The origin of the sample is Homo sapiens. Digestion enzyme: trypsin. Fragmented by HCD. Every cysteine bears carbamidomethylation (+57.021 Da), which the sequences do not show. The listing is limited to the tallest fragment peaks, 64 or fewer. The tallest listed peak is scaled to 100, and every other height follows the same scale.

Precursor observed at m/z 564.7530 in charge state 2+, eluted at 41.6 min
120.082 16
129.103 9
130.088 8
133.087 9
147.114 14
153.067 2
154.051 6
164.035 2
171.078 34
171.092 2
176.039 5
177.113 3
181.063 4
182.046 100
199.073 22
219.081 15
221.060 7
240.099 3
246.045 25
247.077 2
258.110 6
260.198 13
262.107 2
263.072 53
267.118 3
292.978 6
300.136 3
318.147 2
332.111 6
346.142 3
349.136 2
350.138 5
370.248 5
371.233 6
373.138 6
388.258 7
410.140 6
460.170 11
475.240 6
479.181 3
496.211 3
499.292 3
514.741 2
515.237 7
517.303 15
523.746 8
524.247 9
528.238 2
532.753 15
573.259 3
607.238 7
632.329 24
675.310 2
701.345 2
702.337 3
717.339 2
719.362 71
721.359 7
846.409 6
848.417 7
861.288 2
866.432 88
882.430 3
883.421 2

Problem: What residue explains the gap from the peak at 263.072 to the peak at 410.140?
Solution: The residue mass of phenylalanine (F) is 147.068, which matches the gap of 147.068.

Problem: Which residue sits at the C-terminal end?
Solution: K = lysine.

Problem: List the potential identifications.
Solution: DM[+15.9949]FSDEQLK
Estimated probability: 99%

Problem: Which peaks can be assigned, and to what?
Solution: 120.08: imm. F, 129.10: y1-H2O, 130.09: y1-NH3, 147.11: y1, 199.07: b2-CH4SO, 240.10: int EQ-H2O, 258.11: int EQ, 260.20: y2, 263.07: b2, 332.11: int SDE, 346.14: b3-CH4SO, 350.14: int FSD, 370.25: y3-H2O, 371.23: y3-NH3, 373.14: int DEQ, 388.26: y3, 410.14: b3, 460.17: int SDEQ, 479.18: int FSDE, 499.29: y4-H2O, 517.30: y4, 532.75: precursor-CH4SO++, 632.33: y5, 701.35: y6-H2O, 702.34: y6-NH3, 719.36: y6, 848.42: y7-H2O, 866.43: y7